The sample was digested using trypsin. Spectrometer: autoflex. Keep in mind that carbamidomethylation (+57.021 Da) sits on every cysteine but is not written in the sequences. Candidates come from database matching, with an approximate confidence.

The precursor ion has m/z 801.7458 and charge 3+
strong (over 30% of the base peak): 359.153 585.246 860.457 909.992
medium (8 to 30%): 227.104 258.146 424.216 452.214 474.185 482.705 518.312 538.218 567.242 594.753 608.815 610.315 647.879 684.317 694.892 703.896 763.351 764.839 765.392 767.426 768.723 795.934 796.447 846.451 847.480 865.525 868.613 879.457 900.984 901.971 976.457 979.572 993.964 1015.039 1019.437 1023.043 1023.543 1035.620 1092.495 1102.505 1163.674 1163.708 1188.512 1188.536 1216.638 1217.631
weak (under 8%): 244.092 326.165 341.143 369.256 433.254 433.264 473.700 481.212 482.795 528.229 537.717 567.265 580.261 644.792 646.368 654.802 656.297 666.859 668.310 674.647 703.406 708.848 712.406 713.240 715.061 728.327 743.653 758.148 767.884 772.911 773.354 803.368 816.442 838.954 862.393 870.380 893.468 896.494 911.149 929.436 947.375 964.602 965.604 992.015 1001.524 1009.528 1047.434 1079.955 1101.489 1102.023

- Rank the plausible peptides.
  VLRPQVTAVAQQNQGEVPEPQD
Probability: 0.99

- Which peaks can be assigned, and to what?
  359.15: y3, 585.25: y5, 684.32: y6, 870.38: y8, 768.72: y21^3, 369.26: b3, 865.53: b8, 433.26: b8^2, 964.60: b9, 482.80: b9^2, 1035.62: b10, 518.31: b10^2, 1163.67: b11, 646.37: b12^2, 703.41: b13^2, 767.43: b14^2, 795.93: b15^2, 860.46: b16^2, 909.99: b17^2, 1023.04: b19^2, 244.09: y2-H2O, 341.14: y3-H2O, 567.24: y5-H2O, 694.89: b13-NH3^2, 900.98: b17-H2O^2, 452.21: int PEPQ, 965.60: b9 M+1, 1023.54: b19^2 M+1